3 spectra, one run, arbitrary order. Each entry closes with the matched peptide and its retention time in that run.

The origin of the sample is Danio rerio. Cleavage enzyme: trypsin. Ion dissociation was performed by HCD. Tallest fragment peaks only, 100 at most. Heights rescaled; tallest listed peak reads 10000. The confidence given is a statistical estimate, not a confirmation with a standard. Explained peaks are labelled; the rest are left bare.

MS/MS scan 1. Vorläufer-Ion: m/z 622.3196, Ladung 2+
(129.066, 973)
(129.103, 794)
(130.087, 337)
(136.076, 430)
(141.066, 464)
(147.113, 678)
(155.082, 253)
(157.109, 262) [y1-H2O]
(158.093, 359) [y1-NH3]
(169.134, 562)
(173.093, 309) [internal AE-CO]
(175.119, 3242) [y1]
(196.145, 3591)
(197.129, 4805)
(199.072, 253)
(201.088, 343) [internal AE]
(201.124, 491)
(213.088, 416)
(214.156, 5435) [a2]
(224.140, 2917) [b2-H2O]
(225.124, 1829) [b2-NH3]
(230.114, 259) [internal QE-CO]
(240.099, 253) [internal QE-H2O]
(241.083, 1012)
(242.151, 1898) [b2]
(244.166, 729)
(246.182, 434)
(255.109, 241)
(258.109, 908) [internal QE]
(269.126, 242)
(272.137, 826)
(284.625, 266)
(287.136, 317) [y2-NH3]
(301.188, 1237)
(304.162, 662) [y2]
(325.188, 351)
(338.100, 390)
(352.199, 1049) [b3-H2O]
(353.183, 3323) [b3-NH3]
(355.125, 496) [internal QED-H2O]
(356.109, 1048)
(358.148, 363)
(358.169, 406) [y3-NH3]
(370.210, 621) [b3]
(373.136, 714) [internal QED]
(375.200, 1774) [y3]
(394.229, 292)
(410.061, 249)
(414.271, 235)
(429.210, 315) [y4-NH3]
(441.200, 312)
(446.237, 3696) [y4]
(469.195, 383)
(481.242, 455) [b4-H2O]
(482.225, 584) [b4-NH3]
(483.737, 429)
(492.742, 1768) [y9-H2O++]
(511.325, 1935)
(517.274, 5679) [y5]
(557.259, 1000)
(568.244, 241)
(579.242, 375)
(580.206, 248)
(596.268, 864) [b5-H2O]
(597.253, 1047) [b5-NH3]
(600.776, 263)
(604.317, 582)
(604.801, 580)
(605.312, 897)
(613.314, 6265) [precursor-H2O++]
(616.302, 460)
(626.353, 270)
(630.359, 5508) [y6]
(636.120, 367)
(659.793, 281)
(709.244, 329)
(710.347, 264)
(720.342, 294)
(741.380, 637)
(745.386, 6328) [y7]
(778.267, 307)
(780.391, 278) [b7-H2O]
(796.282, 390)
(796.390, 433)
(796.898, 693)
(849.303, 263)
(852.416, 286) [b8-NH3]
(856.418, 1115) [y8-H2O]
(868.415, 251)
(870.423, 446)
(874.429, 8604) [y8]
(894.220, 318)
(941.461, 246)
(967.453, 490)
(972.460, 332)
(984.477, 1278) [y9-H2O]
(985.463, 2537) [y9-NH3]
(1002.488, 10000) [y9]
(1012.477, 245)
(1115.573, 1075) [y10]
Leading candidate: QLQEDLAAAER (confident)
Elution time: 50.1 minutes

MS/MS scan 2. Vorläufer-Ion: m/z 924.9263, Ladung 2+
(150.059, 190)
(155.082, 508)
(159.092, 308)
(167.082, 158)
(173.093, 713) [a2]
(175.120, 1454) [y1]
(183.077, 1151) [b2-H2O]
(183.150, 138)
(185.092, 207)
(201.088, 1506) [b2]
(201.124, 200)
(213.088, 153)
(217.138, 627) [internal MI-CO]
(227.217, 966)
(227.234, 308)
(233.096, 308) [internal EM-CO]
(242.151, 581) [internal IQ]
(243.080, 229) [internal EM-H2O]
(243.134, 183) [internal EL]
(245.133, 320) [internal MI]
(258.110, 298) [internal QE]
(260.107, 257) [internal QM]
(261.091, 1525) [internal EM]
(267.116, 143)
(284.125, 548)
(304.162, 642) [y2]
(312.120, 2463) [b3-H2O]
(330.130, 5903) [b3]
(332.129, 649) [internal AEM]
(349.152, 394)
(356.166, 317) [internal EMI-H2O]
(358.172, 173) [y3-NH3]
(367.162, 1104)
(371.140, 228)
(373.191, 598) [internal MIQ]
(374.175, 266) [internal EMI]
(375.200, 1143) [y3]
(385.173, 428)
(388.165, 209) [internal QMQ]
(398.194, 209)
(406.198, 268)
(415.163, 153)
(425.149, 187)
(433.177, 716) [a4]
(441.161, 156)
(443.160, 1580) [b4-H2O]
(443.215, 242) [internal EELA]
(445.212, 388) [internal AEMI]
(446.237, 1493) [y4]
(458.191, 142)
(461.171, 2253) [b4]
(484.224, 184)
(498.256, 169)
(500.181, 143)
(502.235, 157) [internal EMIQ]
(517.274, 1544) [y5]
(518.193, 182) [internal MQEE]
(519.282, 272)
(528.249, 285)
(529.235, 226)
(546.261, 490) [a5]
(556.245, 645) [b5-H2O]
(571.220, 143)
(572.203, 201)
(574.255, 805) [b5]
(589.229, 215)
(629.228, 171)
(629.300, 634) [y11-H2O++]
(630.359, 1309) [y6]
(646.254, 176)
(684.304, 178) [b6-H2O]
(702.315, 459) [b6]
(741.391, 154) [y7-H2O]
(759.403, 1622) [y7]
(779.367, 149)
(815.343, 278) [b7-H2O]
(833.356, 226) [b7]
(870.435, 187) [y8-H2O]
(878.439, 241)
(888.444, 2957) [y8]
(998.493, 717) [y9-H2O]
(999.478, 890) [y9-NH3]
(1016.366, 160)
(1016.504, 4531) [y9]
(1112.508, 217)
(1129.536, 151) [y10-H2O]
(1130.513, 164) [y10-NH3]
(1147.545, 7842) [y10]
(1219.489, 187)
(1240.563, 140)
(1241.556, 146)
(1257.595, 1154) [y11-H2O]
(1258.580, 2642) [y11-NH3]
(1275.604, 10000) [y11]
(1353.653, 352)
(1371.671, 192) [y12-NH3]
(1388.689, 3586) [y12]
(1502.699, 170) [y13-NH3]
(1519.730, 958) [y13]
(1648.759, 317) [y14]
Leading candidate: EAEMIQMQEELAAAER (confident)
Elution time: 112.5 minutes

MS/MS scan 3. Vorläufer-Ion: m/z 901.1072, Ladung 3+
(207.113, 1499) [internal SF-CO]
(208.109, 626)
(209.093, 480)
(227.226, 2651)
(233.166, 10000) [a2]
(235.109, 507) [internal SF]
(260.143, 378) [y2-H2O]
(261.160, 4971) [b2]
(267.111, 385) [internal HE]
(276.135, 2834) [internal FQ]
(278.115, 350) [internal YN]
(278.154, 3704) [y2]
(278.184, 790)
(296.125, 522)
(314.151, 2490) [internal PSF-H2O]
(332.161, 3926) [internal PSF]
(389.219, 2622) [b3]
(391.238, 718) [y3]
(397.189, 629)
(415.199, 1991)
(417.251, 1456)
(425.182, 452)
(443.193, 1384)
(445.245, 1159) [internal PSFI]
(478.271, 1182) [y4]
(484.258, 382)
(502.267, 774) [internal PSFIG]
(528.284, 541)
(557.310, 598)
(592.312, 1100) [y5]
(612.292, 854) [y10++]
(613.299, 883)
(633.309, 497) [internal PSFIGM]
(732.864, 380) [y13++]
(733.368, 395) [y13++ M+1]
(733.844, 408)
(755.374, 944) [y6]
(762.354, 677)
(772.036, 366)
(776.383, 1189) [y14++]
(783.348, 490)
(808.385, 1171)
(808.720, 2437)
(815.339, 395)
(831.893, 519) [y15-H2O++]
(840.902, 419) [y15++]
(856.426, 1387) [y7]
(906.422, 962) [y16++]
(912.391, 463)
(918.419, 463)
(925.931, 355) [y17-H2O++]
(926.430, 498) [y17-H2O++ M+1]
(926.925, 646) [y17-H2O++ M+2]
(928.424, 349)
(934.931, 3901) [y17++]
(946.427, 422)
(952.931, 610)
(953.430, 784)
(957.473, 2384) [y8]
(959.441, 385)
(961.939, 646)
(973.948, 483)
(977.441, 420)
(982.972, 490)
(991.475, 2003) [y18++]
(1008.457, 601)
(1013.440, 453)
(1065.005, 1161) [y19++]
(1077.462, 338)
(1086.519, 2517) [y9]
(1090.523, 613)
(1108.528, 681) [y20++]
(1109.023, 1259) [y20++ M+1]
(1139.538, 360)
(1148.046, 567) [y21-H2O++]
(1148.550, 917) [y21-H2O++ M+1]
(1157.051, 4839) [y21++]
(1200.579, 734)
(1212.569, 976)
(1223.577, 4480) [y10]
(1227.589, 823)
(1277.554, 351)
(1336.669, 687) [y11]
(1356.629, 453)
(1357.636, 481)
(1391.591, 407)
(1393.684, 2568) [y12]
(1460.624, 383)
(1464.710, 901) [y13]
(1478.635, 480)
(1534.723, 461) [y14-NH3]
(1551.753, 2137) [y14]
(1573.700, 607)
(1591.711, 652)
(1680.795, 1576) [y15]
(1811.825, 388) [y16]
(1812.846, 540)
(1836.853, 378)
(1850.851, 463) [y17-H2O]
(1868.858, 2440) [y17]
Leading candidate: LFQPSFIGMESAGIHETTYNSIMK (confident)
Elution time: 97.2 minutes